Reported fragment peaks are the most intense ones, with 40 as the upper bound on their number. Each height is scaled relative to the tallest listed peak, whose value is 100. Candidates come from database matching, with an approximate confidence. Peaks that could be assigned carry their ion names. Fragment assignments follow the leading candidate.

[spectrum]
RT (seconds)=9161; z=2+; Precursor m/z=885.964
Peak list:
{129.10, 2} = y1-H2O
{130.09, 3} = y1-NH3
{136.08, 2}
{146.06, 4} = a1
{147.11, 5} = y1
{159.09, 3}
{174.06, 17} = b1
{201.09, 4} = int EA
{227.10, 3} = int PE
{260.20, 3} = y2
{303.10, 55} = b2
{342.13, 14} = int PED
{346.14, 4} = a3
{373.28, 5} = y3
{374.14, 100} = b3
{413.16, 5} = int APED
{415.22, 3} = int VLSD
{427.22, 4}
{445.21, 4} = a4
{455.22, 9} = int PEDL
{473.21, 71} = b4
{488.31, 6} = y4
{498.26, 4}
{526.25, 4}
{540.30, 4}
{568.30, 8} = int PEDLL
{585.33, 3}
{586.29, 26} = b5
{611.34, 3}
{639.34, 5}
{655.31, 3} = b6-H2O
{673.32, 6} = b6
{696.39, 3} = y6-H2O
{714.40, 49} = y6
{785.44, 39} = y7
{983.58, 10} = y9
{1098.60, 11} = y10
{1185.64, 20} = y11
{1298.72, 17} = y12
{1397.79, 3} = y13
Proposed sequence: [Acetyl]-MEAVLSDVVAPEDLLK (prob. 99%)
Calculated mass: 1769.9121 Da | Share of listed intensity explained: 94% | Backbone bonds with an ion: 13 of 15 | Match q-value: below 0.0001 | Source protein: Mitochondrial fission 1 protein (fis1, A0A8C4E189) | Protein's organism: Dicentrarchus labrax | Neutral mass: 1769.913 Da | Residues whose order the peaks leave open: P11-E12

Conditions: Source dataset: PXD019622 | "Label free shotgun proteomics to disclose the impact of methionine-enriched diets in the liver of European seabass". In terms of species, the sample is from Dicentrarchus labrax. Protein digestion was performed with trypsin. The mass spectrometer was Q Exactive.